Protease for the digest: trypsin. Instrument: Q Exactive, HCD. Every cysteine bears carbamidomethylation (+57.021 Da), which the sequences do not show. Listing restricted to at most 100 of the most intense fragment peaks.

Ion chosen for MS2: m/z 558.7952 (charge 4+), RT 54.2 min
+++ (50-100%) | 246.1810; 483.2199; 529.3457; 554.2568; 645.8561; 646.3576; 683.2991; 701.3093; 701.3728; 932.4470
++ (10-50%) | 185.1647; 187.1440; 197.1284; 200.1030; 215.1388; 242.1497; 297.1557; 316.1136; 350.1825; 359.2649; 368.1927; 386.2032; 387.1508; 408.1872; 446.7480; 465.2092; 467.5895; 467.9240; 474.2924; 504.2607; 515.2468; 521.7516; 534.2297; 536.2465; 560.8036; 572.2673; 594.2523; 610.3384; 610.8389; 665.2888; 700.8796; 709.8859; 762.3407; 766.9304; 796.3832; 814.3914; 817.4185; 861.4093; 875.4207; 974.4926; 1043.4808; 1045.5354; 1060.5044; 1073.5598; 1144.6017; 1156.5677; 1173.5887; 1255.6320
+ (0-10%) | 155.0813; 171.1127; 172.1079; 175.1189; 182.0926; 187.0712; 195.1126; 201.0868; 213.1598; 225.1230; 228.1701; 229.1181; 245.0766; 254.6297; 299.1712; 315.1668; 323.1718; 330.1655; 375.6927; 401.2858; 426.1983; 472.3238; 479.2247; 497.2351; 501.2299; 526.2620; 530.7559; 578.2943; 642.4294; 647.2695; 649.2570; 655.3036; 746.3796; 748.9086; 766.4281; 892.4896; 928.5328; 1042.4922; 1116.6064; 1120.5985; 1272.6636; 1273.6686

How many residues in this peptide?
Its length is 20 residues.

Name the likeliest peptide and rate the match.
- EGKADAELQAVIDRFDDIVK (confident, 99%)

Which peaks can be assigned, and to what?
y2 +VK	246.1810
y3 +I	359.2649
y4 +D	474.2924
y7 +RFD	892.4896
y7(2+)	446.7480
y8(2+) +D	504.2607
y9 +I	1120.5985
y9(2+)	560.8036
y10(2+) +V	610.3384
y11(2+) +A	645.8561
y12(2+) +Q	709.8859
y13(2+) +L	766.4281
b2 +EG	187.0712
b3 +K	315.1668
b4 +A	386.2032
b5 +D	501.2299
b6 +A	572.2673
b7 +E	701.3093
b8 +L	814.3914
y2-H2O	228.1701
y11-NH3	1273.6686
y12-H2O(2+)	700.8796
y12-NH3(2+)	701.3728
b3-H2O	297.1557
b4-H2O	368.1927
b5-H2O	483.2199
b6-H2O	554.2568
b7-H2O	683.2991
b8-H2O	796.3832
internal-AV	171.1127
internal-QA-CO	172.1079
internal-VI-CO	185.1647
internal-QA	200.1030
internal-AE	201.0868
internal-VI	213.1598
internal-ID	229.1181
internal-LQ	242.1497
internal-QAV	299.1712
internal-DAE	316.1136
internal-ADAE	387.1508
internal-DRFD	534.2297
y10(2+) iso1	610.8389
y11(2+) iso1	646.3576
y13(2+) iso1	766.9304

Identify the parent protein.
Aspartokinase (Cthe_1375, A3DF78, Acetivibrio thermocellus), residues 62 to 81.

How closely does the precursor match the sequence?
By calculation the m/z is 558.7931, which means an error of +3.7 ppm.